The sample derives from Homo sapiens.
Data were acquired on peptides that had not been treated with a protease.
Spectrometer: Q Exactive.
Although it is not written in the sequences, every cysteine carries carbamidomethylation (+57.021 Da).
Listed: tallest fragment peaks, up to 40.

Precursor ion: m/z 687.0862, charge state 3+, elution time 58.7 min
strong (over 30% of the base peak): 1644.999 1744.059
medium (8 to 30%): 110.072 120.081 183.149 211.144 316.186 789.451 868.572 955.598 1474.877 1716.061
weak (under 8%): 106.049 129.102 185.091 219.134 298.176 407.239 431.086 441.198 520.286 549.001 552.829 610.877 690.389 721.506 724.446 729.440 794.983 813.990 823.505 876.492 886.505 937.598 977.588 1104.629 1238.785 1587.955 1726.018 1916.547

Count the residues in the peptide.
Residues: 19.

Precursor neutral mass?
A neutral mass of 2058.237 Da follows from (m/z − 1.00728) × 3.

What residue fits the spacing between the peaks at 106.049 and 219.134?
A gap of 113.085 fits leucine or isoleucine (L/I), residue mass 113.084.

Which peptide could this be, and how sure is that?
KPRLLLFSPSVVHLGVPLS
Chance of being right: 99%

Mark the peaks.
m/z 1744.059: b16
m/z 1644.999: b15
m/z 1716.061: a16
m/z 120.081: imm F
m/z 316.186: y3
m/z 1474.877: b13
m/z 183.149: internal PL-CO
m/z 955.598: b8
m/z 868.572: b7
m/z 211.144: internal PL
m/z 110.072: imm H
m/z 106.049: y1
m/z 1587.955: b14
m/z 219.134: y2
m/z 1104.629: y11
m/z 298.176: y3-H2O
m/z 937.598: b8-H2O
m/z 813.990: b15-H2O++
m/z 185.091: internal SP
m/z 520.286: internal PSVVH
m/z 552.829: y11++
m/z 721.506: b6
m/z 977.588: b18++
m/z 407.239: internal VHLG
m/z 1238.785: b11
m/z 729.440: b13-NH3++
m/z 610.877: b11-H2O++

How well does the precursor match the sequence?
Theoretical m/z 687.0857; mass error +0.7 ppm.

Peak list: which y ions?
y1, y2, y3 and y11.

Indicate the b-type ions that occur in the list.
b6, b7, b8, b11, b13, b14, b15, b16 and b18.